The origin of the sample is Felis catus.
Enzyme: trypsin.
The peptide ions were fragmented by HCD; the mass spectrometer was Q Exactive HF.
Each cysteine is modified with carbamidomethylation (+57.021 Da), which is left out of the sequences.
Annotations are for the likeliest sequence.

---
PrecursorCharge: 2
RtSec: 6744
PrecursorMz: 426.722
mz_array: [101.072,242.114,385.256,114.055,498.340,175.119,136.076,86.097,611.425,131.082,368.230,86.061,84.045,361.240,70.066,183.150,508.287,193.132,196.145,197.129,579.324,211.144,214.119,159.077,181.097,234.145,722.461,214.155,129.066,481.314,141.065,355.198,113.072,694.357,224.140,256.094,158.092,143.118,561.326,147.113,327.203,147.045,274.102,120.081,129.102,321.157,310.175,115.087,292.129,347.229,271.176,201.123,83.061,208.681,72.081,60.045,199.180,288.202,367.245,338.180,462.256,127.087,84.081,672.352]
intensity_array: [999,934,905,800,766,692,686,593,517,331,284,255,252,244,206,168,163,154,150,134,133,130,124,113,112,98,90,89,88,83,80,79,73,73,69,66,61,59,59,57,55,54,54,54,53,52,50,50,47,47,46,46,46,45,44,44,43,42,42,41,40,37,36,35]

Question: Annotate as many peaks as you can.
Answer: 175.119 (y1+); 136.076 (immonium Y); 86.097 (immonium L/I); 131.082 (a2+); 508.287 (y4+); 579.324 (y5+); 159.077 (b2+); 141.065 (b2-H2O+); 694.357 (y6+); 256.094 (b3-H2O+); 158.092 (y1-NH3+); 274.102 (b3+); 321.157 (y2-NH3+); 60.045 (immonium S); 338.180 (y2+)

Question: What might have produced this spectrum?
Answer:
- ASDAGLYR	0.90